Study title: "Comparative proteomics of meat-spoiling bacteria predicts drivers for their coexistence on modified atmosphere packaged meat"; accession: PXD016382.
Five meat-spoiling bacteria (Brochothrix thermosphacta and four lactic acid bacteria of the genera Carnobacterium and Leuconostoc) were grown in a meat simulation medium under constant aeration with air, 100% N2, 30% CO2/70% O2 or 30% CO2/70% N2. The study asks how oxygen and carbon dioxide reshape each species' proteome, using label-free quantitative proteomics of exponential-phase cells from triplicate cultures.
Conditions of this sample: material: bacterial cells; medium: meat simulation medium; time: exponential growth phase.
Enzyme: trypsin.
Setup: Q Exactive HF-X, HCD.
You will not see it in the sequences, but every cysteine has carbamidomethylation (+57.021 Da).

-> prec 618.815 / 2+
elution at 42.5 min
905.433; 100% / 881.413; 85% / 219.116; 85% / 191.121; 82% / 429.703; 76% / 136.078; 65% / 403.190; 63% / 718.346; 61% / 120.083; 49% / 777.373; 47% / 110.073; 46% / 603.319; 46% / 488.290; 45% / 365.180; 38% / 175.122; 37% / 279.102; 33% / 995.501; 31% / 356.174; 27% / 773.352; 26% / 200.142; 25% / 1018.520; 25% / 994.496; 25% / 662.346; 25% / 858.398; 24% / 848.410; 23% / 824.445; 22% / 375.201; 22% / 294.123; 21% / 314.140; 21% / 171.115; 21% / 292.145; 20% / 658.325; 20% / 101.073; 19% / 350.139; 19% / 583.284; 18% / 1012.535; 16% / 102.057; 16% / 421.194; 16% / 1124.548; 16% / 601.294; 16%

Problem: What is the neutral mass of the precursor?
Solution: 1235.615 Da, from (m/z − 1.00728) × 2.

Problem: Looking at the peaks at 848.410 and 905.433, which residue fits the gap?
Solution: The spacing comes out at 57.023. That corresponds to glycine (G), residue mass 57.021.

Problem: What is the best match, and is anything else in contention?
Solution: AFIGAN[Deamidated]GIDTEK [high]

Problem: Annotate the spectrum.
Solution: 102.06 = immonium E; 120.08 = immonium F; 191.12 = a_2; 219.12 = b_2; 662.35 = y_6; 777.37 = y_7; 848.41 = y_8; 905.43 = y_9; 1018.52 = y_10

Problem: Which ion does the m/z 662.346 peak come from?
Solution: The signal at m/z 662.346 corresponds to y_6, namely the last 6 residues (GIDTEK), charge 1+.

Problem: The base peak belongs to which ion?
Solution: The m/z 905.433 peak is y_9, meaning the last 9 residues (GANGIDTEK), charge 1+.